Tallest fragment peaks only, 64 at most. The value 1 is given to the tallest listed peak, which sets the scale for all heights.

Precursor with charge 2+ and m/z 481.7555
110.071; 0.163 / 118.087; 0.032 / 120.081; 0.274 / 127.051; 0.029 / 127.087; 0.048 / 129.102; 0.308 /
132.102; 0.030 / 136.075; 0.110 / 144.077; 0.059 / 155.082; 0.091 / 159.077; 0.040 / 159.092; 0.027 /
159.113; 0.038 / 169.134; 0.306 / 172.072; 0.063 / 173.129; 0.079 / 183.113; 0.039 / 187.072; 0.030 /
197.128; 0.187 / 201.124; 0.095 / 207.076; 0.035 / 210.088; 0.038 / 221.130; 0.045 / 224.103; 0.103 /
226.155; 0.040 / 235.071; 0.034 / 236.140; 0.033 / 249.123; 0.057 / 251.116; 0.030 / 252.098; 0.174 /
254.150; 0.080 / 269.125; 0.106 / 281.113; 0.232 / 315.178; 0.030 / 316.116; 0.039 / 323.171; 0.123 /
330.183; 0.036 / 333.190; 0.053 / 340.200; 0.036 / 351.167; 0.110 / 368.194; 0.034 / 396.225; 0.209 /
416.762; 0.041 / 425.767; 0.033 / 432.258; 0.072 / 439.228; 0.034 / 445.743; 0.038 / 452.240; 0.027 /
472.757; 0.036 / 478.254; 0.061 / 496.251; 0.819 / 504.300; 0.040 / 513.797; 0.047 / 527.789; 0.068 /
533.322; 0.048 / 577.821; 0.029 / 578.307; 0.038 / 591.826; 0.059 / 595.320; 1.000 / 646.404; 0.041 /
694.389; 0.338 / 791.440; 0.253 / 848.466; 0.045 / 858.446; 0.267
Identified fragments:
127.087 → GP-CO internal
136.075 → imm Y
144.077 → a2+
155.082 → GP internal
159.077 → GT internal
169.134 → PV-CO internal
172.072 → b2+
197.128 → PV internal
251.116 → b3-H2O+
252.098 → b3-NH3+
254.150 → GPV internal
269.125 → b3+
315.178 → GTR internal
340.200 → a4+
351.167 → b4-NH3+
368.194 → b4+
396.225 → y7++
439.228 → y3+
472.757 → parent-H2O++
496.251 → y4+
595.320 → y5+
694.389 → y6+
791.440 → y7+
848.466 → y8+
Peptide candidates:
#1 NGPVVGTRY | 99%
Modified residues: none
Intensity explained: 59%
Bond coverage: 6 of 8
Order not shown by the fragments: T7-Y9

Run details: Organisms in this study: Escherichia coli and Homo sapiens. Recorded for this sample: strain: A549; material: cells. The analysis was done without digesting the sample with a protease. Instrument: Orbitrap Exploris 480; fragmentation: HCD.